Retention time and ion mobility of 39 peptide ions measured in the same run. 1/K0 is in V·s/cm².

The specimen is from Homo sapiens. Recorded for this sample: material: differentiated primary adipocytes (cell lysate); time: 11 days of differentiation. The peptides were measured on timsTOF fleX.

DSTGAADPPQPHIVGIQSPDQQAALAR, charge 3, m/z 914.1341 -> 1/K0 0.962, RT 31.1 min
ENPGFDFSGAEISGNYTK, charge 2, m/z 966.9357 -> 1/K0 1.117, RT 41.8 min
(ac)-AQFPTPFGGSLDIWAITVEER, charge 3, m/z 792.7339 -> 1/K0 1.015, RT 81.1 min
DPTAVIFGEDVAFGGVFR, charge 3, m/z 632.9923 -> 1/K0 0.870, RT 79.6 min
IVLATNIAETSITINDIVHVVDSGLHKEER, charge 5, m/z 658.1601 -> 1/K0 0.873, RT 79.7 min
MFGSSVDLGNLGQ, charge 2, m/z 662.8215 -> 1/K0 0.919, RT 51.4 min
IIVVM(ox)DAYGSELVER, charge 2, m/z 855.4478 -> 1/K0 1.047, RT 40.2 min
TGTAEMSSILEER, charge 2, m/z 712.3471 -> 1/K0 0.963, RT 34.0 min
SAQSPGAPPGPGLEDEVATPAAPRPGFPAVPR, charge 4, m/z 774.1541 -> 1/K0 1.017, RT 39.8 min
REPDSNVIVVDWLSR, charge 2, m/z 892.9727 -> 1/K0 1.072, RT 54.9 min
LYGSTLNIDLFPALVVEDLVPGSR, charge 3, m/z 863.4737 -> 1/K0 1.099, RT 80.9 min
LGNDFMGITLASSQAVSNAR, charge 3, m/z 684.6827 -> 1/K0 0.973, RT 54.8 min
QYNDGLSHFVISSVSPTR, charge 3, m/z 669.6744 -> 1/K0 0.852, RT 43.2 min
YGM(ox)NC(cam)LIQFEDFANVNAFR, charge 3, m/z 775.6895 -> 1/K0 0.988, RT 73.9 min
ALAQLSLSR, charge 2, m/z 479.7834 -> 1/K0 0.817, RT 25.2 min
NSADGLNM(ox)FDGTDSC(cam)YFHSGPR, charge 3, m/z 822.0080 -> 1/K0 1.001, RT 33.8 min
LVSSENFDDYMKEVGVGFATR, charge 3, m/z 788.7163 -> 1/K0 0.912, RT 61.7 min
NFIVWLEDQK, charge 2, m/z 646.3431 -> 1/K0 0.924, RT 66.3 min
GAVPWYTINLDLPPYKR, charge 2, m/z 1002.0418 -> 1/K0 1.193, RT 60.3 min
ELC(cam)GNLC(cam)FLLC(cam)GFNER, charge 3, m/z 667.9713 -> 1/K0 0.900, RT 76.7 min
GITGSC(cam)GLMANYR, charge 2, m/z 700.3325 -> 1/K0 0.967, RT 27.9 min
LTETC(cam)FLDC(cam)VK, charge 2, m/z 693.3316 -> 1/K0 0.973, RT 37.6 min
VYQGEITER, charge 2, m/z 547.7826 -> 1/K0 0.857, RT 6.8 min
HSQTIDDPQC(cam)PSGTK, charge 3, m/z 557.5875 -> 1/K0 0.751, RT 5.2 min
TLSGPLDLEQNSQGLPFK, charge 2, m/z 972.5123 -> 1/K0 1.121, RT 53.5 min
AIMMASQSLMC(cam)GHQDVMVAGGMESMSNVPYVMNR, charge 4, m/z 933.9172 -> 1/K0 1.092, RT 61.0 min
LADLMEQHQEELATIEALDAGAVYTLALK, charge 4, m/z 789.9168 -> 1/K0 1.005, RT 79.7 min
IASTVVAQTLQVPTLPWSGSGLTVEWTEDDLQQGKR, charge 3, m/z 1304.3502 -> 1/K0 1.139, RT 77.7 min
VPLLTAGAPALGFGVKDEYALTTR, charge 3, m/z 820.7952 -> 1/K0 1.067, RT 58.7 min
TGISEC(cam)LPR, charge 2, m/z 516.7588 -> 1/K0 0.821, RT 16.9 min
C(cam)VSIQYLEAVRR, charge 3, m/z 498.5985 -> 1/K0 0.775, RT 33.2 min
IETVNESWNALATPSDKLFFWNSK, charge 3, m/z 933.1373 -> 1/K0 1.002, RT 71.7 min
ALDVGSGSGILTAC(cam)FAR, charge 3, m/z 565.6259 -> 1/K0 0.863, RT 50.0 min
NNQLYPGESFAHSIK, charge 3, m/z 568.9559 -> 1/K0 0.871, RT 28.7 min
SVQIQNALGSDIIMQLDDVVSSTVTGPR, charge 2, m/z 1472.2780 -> 1/K0 1.425, RT 80.7 min
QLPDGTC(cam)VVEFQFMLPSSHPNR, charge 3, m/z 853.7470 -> 1/K0 1.004, RT 60.7 min
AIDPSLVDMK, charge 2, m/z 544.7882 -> 1/K0 0.859, RT 29.9 min
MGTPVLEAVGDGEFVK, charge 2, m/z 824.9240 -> 1/K0 1.060, RT 50.0 min
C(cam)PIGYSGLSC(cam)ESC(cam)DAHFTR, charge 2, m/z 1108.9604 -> 1/K0 1.269, RT 26.6 min